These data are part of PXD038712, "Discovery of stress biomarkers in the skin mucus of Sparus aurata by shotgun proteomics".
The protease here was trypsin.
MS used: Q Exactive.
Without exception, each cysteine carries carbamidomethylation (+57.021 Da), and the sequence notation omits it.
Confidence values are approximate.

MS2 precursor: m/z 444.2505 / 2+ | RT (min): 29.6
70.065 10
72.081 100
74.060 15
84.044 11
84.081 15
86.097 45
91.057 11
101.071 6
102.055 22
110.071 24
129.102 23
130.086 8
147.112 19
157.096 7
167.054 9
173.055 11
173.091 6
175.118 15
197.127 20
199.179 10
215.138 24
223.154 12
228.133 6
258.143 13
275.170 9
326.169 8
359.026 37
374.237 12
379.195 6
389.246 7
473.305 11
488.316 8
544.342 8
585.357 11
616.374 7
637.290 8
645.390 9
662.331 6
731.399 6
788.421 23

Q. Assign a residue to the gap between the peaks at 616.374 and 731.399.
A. Peak-to-peak difference 115.025; matches aspartate (D), residue mass 115.027.

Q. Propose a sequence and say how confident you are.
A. VGDQVTLR
Posterior probability: 0.99

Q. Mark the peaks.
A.
  72.081 imm. V
  86.097 imm. L/I
  129.102 a2
  788.421 y7
  74.060 imm. T
  175.118 y1
  84.044 imm. Q-NH3
  488.316 y4
  157.096 b2
  389.246 y3
  616.374 y5
  101.071 imm. Q
  731.399 y6

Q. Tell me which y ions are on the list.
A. y1, y3, y4, y5, y6 and y7.

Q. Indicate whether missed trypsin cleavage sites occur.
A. It has none.

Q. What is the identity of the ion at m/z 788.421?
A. It is y7 at m/z 788.421: the last 7 residues (GDQVTLR), charge 1+.